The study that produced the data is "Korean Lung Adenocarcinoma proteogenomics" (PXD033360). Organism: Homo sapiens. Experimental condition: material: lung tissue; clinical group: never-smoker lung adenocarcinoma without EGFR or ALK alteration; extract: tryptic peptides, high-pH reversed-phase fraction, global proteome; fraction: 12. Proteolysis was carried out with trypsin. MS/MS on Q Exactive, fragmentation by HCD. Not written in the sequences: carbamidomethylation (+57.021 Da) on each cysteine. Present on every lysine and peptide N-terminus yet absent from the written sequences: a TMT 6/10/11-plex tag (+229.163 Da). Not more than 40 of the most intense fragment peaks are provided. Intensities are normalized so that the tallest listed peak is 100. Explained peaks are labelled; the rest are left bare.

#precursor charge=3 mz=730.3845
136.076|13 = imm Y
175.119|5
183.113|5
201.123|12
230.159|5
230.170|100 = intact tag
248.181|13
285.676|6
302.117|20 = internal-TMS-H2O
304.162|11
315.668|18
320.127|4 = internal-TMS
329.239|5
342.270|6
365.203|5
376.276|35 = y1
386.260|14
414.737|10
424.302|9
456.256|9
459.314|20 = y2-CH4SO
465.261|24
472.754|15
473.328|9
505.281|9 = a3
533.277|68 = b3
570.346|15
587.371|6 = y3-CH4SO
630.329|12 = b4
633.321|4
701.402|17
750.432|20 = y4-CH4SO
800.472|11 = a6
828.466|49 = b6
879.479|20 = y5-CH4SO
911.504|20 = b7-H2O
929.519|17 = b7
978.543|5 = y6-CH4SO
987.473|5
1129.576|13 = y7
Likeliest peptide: SSEPVVTMSVEYQM[Oxidation]K 0.85
Calculated mass: 2188.1161 Da
Matched intensity: 67%
Precursor neutral mass: 2188.132 Da